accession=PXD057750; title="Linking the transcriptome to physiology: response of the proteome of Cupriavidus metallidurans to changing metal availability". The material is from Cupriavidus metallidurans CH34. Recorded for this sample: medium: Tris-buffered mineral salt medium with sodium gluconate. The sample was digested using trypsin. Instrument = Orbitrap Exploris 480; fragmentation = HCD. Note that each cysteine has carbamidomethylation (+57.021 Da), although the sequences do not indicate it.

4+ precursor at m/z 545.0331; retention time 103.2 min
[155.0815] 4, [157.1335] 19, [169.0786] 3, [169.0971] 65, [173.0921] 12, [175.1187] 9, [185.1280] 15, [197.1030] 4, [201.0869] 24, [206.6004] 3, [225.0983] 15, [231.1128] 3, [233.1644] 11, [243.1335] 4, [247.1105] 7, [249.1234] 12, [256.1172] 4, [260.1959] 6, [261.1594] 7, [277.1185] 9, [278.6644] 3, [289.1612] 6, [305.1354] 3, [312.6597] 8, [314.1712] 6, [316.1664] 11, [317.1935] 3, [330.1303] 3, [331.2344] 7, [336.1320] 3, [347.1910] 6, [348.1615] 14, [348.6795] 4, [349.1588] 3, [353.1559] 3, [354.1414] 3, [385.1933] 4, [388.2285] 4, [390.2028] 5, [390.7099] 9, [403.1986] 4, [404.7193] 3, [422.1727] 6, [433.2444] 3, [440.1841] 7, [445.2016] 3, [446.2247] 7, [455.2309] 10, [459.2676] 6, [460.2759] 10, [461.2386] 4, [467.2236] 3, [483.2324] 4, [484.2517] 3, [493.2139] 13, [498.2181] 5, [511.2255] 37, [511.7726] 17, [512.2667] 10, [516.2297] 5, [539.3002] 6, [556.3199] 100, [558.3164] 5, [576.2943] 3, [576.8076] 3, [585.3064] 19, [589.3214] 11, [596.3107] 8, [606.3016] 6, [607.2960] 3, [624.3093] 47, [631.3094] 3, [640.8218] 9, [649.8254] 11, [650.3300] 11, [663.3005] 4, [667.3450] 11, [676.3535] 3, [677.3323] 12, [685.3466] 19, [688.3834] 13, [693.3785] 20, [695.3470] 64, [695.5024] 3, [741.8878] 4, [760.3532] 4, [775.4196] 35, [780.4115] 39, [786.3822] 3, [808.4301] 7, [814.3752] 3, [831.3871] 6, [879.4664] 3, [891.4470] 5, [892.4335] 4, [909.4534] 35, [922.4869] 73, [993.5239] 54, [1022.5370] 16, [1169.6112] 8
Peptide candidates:
  HSQSALAIAEFLESHPAVNR - 0.99
Formula: C95H149N29O30 | Monoisotopic mass: 2176.1025 Da | Share of listed intensity explained: 70% | Bonds covered: 18 of 19 | Observed mass: 2176.103 Da
What each peak is: AL-CO internal (157.13), PA internal (169.10), AE-CO internal (173.09), y1 (175.12), AL internal (185.13), a2 (197.10), AE internal (201.09), b2 (225.10), FL-CO internal (233.16), LE internal (243.13), b5-H2O++ (247.11), EF-CO internal (249.12), b5++ (256.12), FL internal (261.16), EF internal (277.12), y5++ (278.66), y2 (289.16), b6++ (312.66), IAE internal (314.17), b3-NH3 (336.13), y6++ (347.19), b3 (353.16), ESH internal (354.14), y3 (388.23), EFL internal (390.20), y7++ (390.71), b8++ (404.72), b4 (440.18), y8-H2O++ (446.22), y8++ (455.23), y4 (459.27), IAEF internal (461.24), LESH internal (467.22), a5 (483.23), b5-H2O (493.21), b5 (511.23), y9++ (511.77), y5 (556.32), y10++ (585.31), a6 (596.31), b6-H2O (606.30), b6 (624.31), y11-H2O++ (640.82), y11++ (649.83), y11++ 13C (650.33), y6-NH3 (676.35), b7-H2O (677.33), y12++ (685.35), y6 (693.38), b7 (695.35), y13++ (741.89), y7 (780.41), b8 (808.43), b9 (879.47), y8-H2O (891.45), y8-NH3 (892.43), y8 (909.45), y9 (1022.54), y10 (1169.61)